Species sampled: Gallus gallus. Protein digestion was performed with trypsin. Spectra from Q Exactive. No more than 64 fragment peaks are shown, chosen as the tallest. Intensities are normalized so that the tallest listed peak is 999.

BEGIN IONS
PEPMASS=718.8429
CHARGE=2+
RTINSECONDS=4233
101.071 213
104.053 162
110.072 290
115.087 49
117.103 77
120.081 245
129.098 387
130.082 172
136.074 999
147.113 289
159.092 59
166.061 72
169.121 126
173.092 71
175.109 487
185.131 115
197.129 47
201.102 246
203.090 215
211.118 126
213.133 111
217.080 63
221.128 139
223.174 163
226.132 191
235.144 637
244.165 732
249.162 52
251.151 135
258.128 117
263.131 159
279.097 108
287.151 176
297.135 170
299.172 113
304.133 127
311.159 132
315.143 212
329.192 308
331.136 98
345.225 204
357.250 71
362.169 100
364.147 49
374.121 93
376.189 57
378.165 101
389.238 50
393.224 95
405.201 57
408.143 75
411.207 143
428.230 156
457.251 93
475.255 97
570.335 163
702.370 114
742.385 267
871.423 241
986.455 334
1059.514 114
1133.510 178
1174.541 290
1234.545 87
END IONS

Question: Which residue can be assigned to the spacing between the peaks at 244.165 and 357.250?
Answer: For a gap of 113.085, the match is leucine or isoleucine (L/I), with residue mass 113.084.

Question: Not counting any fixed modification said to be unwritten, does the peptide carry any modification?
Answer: Nope.

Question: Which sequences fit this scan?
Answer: VYDEEVEESIPK
Reliability: firm, 99%
Alternative assignments: none close

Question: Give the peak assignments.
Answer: imm. Y at 136.074; y1 at 147.113; a2 at 235.144; y2 at 244.165; y3 at 357.250; int DEE at 374.121; b3 at 378.165; y6 at 702.370; y9 at 1059.514; y10 at 1174.541
Probably mixed in: MATFDEGDIQPGR (2+, m/z 718.83): b3 at 304.133; y3 at 329.192; y4 at 457.251; y5 at 570.335; y7 at 742.385; y8 at 871.423; y9 at 986.455